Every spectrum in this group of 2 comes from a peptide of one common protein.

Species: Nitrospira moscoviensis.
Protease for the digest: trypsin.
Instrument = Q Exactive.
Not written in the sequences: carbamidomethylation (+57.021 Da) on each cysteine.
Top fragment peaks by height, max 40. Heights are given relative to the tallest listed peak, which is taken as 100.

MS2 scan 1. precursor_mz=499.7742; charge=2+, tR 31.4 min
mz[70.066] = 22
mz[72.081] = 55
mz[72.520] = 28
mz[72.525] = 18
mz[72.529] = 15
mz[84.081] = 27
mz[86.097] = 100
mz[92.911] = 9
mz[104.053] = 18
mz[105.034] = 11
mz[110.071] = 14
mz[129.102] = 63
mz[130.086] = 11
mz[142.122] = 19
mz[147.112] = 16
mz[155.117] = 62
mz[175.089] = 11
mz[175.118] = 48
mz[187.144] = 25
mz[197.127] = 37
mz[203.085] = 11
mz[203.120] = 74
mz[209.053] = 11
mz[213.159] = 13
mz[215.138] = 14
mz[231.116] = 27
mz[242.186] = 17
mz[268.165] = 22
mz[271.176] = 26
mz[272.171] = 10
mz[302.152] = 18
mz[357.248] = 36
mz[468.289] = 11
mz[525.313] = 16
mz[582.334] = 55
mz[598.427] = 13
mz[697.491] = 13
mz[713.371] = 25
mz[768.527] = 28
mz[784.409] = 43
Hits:
  LTAMGGPVPR, confident
Explained peaks: 70.066 -> imm(P), 72.081 -> imm(V), 86.097 -> imm(L/I), 104.053 -> imm(M), 175.089 -> internal AM-CO, 175.118 -> y1, 187.144 -> a2, 197.127 -> b2-H2O, 203.085 -> internal AM, 215.138 -> b2, 268.165 -> b3-H2O, 272.171 -> y2, 468.289 -> y4, 525.313 -> y5, 582.334 -> y6, 713.371 -> y7, 784.409 -> y8
Likely interfering peptide: VMAVLKPLK (2+), giving 147.112 -> y1, 231.116 -> b2, 302.152 -> b3, 357.248 -> y3, 598.427 -> y5, 697.491 -> y6, 768.527 -> y7

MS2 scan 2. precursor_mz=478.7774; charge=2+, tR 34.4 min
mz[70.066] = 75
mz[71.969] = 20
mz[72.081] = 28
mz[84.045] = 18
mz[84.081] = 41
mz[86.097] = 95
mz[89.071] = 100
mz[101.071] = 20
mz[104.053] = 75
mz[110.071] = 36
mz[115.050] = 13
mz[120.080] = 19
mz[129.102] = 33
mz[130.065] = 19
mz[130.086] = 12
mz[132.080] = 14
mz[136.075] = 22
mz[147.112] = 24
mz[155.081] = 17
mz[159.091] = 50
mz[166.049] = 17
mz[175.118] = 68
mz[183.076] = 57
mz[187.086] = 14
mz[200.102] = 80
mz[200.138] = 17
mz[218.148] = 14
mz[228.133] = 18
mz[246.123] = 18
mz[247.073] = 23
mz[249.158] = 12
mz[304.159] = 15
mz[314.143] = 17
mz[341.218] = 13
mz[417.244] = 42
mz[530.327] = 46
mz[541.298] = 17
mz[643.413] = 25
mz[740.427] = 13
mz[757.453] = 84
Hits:
  AQNLLLER, confident
Explained peaks: 84.045 -> imm(E-H2O), 86.097 -> imm(L/I), 101.071 -> imm(Q), 175.118 -> y1, 183.076 -> b2-NH3, 200.102 -> b2, 200.138 -> internal NL-CO, 228.133 -> internal NL, 304.159 -> y2, 314.143 -> b3, 341.218 -> internal NLL, 417.244 -> y3, 530.327 -> y4, 643.413 -> y5, 740.427 -> y6-NH3, 757.453 -> y6

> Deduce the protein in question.
Pyruvate dehydrogenase E1 component (pdhA, A0A0K2GIK6).

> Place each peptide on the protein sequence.
LTAMGGPVPR (460-469), AQNLLLER (746-753).

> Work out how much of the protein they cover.
Together they cover 18 out of 893 residues (2%).